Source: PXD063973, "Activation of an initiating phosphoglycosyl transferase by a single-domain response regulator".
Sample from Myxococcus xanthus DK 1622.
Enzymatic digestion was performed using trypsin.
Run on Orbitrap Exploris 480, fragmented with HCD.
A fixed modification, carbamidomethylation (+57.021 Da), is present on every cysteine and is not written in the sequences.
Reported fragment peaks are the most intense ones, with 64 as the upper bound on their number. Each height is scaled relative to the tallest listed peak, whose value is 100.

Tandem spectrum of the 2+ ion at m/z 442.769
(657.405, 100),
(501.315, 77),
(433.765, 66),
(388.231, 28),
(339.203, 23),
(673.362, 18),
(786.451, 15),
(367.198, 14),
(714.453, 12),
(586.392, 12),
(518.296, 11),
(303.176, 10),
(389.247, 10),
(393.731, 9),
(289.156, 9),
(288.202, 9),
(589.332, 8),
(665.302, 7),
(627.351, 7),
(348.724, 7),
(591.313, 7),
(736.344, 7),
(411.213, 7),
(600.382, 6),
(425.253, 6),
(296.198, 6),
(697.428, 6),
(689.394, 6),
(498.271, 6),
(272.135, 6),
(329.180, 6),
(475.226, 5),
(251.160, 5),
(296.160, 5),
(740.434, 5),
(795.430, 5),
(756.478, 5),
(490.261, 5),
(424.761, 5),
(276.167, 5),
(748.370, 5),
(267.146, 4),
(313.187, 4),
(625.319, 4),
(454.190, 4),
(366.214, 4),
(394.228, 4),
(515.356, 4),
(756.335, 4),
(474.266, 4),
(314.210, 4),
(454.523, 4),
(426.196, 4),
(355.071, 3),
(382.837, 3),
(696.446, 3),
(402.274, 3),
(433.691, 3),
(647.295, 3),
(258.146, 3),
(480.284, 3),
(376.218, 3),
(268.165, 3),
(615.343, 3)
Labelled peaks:
- 388.231: y3
- 501.315: y4
- 251.160: y4^2
- 600.382: y5
- 657.405: y6
- 756.478: y7
- 272.135: y2-NH3
- 267.146: b3-H2O
- 366.214: b4-H2O
- 367.198: b4-NH3
- 480.284: b5-NH3
- 433.765: prec-H2O^2
Rank 1: QVGVLVNR - 0.99
Molecular formula: C38H69N13O11
Monoisotopic mass: 883.5240 Da
Explained intensity: 49%
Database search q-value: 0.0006
Source protein: GTPase HflX (hflX, Q1DCL0)
Residues: 51-58
Organism: Myxococcus xanthus
Residues whose order the peaks leave open: V6-R8
Probably co-isolated: VLREELVNAASK (3+, m/z 443.59): y4 376.218, y5 490.261, y6 589.332, b5 627.351, b6 740.434